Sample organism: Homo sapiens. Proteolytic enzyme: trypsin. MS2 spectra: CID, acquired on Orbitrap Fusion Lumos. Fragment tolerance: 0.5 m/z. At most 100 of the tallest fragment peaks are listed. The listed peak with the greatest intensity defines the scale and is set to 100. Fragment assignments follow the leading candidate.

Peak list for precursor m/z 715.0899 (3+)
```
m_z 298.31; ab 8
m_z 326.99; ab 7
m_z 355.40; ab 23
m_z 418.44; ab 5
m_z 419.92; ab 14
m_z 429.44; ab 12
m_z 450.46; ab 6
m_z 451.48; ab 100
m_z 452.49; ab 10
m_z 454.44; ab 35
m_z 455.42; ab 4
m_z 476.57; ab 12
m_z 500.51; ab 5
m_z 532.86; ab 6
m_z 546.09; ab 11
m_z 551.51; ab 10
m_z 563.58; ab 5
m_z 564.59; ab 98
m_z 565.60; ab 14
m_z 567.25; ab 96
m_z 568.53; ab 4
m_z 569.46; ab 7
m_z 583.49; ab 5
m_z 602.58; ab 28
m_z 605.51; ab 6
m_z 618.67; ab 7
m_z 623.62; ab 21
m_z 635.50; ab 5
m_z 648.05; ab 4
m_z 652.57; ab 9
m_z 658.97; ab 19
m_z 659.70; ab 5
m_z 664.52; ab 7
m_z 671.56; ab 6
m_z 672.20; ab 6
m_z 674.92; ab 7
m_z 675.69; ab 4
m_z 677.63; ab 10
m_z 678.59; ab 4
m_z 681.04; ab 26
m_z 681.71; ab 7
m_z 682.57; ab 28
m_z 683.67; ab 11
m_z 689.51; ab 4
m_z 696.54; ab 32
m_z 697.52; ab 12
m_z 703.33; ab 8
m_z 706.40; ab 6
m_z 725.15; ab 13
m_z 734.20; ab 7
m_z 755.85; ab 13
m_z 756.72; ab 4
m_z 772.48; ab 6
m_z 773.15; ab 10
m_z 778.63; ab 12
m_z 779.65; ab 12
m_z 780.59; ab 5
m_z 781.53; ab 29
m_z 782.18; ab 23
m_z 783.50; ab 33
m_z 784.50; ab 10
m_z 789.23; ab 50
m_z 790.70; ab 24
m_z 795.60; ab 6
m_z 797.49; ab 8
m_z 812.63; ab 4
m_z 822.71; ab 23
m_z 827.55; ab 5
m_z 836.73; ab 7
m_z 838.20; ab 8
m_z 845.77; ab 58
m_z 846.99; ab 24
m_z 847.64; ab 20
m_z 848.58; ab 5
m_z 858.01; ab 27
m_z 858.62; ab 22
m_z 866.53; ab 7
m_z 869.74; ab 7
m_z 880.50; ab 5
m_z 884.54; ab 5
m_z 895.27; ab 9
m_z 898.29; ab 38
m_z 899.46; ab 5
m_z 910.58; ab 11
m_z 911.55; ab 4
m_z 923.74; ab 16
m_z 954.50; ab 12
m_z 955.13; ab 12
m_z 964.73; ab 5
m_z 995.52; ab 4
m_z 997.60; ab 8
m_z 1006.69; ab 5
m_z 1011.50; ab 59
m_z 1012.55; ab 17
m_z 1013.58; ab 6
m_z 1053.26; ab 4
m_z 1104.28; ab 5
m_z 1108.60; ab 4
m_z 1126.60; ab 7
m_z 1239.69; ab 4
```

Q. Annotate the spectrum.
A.
* 451.48 = y1 +K[TMTpro]
* 564.59 = y2 +L
* 677.63 = y3 +L
* 778.63 = y4 +T
* 623.62 = y9++
* 681.04 = y10++ +D
* 789.23 = y12++ +ES
* 845.77 = y13++ +L
* 895.27 = y14++ +V
* 923.74 = y15++ +G
* 298.31 = b3 +[Acetyl]-AAL
* 355.40 = b4 +G
* 454.44 = b5 +V
* 696.54 = b7 +LE
* 783.50 = b8 +S
* 1011.50 = b10 +DL
* 1108.60 = b11 +P
* 790.70 = b16++
* 546.09 = b11-H2O++
* 781.53 = b16-H2O++
* 567.25 = y8++ or b6
* 452.49 = y1 iso1
* 455.42 = b5 iso1
* 565.60 = y2 iso1
* 697.52 = b7 iso1
* 784.50 = b8 iso1
* 1012.55 = b10 iso1

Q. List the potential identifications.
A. [Acetyl]-AALGVLESDLPSAVTLLK[TMTpro] (firm, 99%)

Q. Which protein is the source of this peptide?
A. Neuroguidin (NGDN, Q8NEJ9), residues 2 to 19.

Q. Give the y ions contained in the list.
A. y1, y2, y3, y4, y9, y10, y12, y13, y14 and y15.

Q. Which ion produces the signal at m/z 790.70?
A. Ion: b16++. m/z: 790.70. Corresponds to the first 16 residues (AALGVLESDLPSAVTL), charge 2+.

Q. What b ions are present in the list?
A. b3, b4, b5, b7, b8, b10, b11 and b16.